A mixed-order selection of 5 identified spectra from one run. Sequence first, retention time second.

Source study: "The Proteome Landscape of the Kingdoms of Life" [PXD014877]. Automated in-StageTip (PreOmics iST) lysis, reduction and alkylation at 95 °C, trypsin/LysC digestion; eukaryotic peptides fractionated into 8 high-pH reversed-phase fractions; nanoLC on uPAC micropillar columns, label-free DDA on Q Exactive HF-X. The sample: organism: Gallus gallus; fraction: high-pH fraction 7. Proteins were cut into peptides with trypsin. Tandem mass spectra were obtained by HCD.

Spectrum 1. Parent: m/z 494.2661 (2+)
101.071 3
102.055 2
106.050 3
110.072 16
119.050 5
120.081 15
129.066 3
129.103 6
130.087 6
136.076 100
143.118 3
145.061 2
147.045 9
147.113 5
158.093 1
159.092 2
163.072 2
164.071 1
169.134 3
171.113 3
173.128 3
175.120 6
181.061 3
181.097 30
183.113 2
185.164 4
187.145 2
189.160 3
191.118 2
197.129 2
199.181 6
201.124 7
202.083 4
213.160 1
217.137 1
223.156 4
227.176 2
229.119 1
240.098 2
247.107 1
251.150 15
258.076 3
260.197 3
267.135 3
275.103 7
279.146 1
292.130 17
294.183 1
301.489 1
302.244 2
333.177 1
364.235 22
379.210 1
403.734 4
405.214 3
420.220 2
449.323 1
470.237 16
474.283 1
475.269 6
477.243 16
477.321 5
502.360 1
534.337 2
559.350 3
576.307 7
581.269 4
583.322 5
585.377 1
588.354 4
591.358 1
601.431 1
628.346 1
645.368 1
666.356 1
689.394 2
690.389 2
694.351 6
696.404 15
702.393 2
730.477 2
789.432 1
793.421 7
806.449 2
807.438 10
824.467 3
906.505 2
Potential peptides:
  YQLIHLGGS | confident
Assigned peaks: 106.05 y1, 163.07 y2, 333.18 y4, 470.24 y5, 583.32 y6, 696.40 y7, 824.47 y8, 292.13 b2, 405.21 b3, 145.06 y2-18, 202.08 y3-18, 806.45 y8-18, 403.73 y8-18(2+), 275.10 b2-17, 143.12 internal LG-28, 171.11 internal LG, 199.18 internal LI-28, 223.16 internal IH-28, 227.18 internal LI, 251.15 internal IH, 364.24 internal LIH, 477.32 internal LIHL, 101.07 imm Q, 110.07 imm H, 136.08 imm Y
tR = 108.7 min

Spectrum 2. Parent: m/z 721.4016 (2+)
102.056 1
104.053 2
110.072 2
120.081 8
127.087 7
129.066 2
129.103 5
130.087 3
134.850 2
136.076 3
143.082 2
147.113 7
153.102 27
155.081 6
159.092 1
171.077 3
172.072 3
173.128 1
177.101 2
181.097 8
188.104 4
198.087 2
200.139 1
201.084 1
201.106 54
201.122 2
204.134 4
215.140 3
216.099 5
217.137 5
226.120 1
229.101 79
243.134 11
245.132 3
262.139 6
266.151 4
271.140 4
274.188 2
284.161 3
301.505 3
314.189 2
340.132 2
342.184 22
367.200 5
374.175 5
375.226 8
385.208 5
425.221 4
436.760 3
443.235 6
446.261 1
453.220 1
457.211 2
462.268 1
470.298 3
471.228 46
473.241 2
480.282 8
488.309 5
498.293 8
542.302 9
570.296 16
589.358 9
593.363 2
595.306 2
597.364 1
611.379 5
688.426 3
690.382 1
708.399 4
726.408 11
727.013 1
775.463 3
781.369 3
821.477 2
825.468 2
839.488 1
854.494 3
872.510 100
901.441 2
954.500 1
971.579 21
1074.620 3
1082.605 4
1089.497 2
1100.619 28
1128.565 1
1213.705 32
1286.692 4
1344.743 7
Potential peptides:
  PMIEVPSVTILDK | confident
Assigned peaks: 147.11 y1, 262.14 y2, 375.23 y3, 488.31 y4, 589.36 y5, 688.43 y6, 775.46 y7, 872.51 y8, 436.76 y8(2+), 971.58 y9, 1100.62 y10, 1213.71 y11, 1344.74 y12, 229.10 b2, 342.18 b3, 471.23 b4, 570.30 b5, 954.50 b9, 129.10 y1-18, 130.09 y1-17, 470.30 y4-18, 854.49 y8-18, 1082.61 y10-18, 542.30 y10-17(2+), 453.22 b4-18, 201.11 a2, 314.19 a3, 443.24 a4, 173.13 internal VT-28, 201.12 internal VT, 215.14 internal TI, 217.14 internal MI-28, 243.13 internal IE, 245.13 internal MI, 266.15 internal VPS-18, 284.16 internal VPS, 374.18 internal MIE, 385.21 internal PSVT, 473.24 internal MIEV, 498.29 internal PSVTI, 611.38 internal PSVTIL, 102.06 imm E, 104.05 imm M
tR = 167.2 min

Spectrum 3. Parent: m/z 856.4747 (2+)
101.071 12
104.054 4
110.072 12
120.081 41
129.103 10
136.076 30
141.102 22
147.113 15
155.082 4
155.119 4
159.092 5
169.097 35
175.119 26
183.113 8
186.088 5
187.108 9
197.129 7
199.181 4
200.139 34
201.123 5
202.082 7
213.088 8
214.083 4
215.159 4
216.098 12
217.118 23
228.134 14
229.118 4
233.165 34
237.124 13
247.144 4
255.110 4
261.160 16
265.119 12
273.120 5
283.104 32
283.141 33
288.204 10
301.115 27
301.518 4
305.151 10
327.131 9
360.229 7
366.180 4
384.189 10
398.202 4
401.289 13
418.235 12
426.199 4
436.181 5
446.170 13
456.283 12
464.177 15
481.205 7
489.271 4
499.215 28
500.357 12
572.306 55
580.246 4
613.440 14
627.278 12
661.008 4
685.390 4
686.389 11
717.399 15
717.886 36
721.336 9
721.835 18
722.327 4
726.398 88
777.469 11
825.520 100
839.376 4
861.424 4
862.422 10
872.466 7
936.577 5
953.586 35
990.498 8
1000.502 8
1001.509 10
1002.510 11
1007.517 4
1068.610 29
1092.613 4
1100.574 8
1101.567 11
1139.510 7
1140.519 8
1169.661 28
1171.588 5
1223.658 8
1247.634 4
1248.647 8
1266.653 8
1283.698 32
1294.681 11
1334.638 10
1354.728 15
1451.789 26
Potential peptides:
  FLPANTDQPDIVLLR | confident
Assigned peaks: 175.12 y1, 288.20 y2, 401.29 y3, 500.36 y4, 613.44 y5, 825.52 y7, 953.59 y8, 1068.61 y9, 1169.66 y10, 1283.70 y11, 1354.73 y12, 1451.79 y13, 726.40 y13(2+), 261.16 b2, 717.40 y13-18(2+), 717.89 y13-17(2+), 233.17 a2, 141.10 internal PA-28, 169.10 internal PA, 186.09 internal AN, 201.12 internal DI-28, 213.09 internal PD, 216.10 internal NT, 229.12 internal DI, 283.14 internal PAN, 384.19 internal PANT, 499.22 internal PANTD, 627.28 internal PANTDQ, 101.07 imm Q, 120.08 imm F
tR = 157.4 min

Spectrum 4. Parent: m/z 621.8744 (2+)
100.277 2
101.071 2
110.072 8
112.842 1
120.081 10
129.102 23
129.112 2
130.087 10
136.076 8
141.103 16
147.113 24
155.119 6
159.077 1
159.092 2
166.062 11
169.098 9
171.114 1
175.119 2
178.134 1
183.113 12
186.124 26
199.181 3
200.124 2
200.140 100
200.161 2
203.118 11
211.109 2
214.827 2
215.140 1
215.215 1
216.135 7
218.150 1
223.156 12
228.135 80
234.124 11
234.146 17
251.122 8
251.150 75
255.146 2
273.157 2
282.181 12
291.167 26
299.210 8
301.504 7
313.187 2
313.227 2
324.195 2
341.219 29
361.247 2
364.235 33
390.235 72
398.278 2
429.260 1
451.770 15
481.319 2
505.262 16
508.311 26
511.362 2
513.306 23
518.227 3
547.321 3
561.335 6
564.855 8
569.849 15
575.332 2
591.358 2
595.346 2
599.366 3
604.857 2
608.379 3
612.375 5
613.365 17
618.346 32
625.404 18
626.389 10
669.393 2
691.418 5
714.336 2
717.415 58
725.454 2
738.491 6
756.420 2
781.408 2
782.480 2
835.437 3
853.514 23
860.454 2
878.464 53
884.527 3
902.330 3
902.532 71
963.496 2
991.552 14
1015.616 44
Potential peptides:
  NLIK(cam)VIDVGSK | probable
Assigned peaks: 147.11 y1, 234.15 y2, 291.17 y3, 390.24 y4, 505.26 y5, 618.35 y6, 717.42 y7, 902.53 y8, 451.77 y8(2+), 1015.62 y9, 508.31 y9(2+), 564.86 y10(2+), 228.14 b2, 341.22 b3, 625.40 b5, 738.49 b6, 853.51 b7, 129.10 y1-18, 130.09 y1-17, 216.14 y2-18, 273.16 y3-18, 884.53 y8-18, 211.11 b2-17, 324.20 b3-17, 608.38 b5-17, 200.14 a2, 313.23 a3, 613.37 precursor-17(2+), 299.21 internal IK(cam), 398.28 internal IK(cam)V, 511.36 internal LIK(cam)V, 513.31 internal K(cam)VID
tR = 101.8 min

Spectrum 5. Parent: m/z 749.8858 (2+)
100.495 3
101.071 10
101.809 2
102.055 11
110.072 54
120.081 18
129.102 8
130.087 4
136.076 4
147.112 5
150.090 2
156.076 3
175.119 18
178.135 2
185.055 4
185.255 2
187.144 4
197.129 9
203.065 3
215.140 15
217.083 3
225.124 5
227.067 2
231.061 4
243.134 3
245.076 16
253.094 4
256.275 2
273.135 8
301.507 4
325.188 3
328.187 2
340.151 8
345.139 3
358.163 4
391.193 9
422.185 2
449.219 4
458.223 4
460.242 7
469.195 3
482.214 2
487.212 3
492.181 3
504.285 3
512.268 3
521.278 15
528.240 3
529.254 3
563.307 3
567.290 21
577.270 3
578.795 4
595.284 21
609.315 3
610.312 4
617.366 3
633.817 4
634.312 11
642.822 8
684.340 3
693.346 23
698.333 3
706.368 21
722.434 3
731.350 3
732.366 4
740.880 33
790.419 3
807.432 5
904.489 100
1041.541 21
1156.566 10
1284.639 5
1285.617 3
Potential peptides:
  LTQDHPW(kyn)LLSER | probable
Assigned peaks: 175.12 y1, 391.19 y3, 504.29 y4, 617.37 y5, 807.43 y6, 904.49 y7, 1041.54 y8, 521.28 y8(2+), 1156.57 y9, 578.80 y9(2+), 1284.64 y10, 642.82 y10(2+), 693.35 y11(2+), 215.14 b2, 458.22 b4, 595.28 b5, 790.42 y6-17, 512.27 y8-18(2+), 633.82 y10-18(2+), 634.31 y10-17(2+), 684.34 y11-18(2+), 197.13 b2-18, 325.19 b3-18, 577.27 b5-18, 187.14 a2, 567.29 a5, 740.88 precursor-18(2+), 217.08 internal SE, 253.09 internal DH, 345.14 internal TQD, 101.07 imm Q, 102.06 imm E, 110.07 imm H
tR = 95.3 min